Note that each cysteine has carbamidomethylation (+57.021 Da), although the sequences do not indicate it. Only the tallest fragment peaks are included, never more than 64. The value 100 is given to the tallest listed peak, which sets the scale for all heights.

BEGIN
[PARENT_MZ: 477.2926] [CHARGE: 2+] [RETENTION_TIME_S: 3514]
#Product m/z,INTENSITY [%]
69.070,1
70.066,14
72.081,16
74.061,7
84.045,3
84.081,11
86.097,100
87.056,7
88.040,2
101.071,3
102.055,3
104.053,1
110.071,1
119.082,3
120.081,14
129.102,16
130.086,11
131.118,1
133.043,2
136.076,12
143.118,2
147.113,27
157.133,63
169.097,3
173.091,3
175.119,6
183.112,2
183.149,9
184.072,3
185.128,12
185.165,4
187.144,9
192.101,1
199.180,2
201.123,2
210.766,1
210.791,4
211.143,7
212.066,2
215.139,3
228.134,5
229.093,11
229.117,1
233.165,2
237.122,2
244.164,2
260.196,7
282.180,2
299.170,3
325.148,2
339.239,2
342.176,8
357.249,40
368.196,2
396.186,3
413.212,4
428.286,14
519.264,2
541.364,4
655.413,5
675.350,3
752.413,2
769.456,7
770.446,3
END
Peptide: LQGNLAIPK (confidence 0.98)
Modified residues: none
Calculated monoisotopic mass: 952.5706 Da
Precursor mass error: +0.1 ppm
Backbone bonds with an ion: 6 of 8
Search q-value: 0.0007
Fragment annotation: {"86.097": "imm. L/I", "157.133": "LA-CO internal", "357.249": "y3", "147.113": "y1", "129.102": "y1-H2O", "428.286": "y4", "70.066": "imm. P", "185.128": "LA internal", "130.086": "y1-NH3", "84.081": "imm. K-NH3", "183.149": "IP-CO internal", "87.056": "imm. N", "211.143": "IP internal", "655.413": "y6", "228.134": "NL internal", "541.364": "y5", "413.212": "b4", "84.045": "imm. Q-NH3", "101.071": "imm. Q", "299.170": "b3", "396.186": "b4-NH3", "339.239": "y3-H2O", "244.164": "y2", "282.180": "AIP internal"}

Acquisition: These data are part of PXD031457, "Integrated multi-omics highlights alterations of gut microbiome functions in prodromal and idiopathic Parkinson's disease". Experimental condition: organism: human gut metagenome; material: feces. Protease for the digest: trypsin. Mass spectrometer: Q Exactive HF.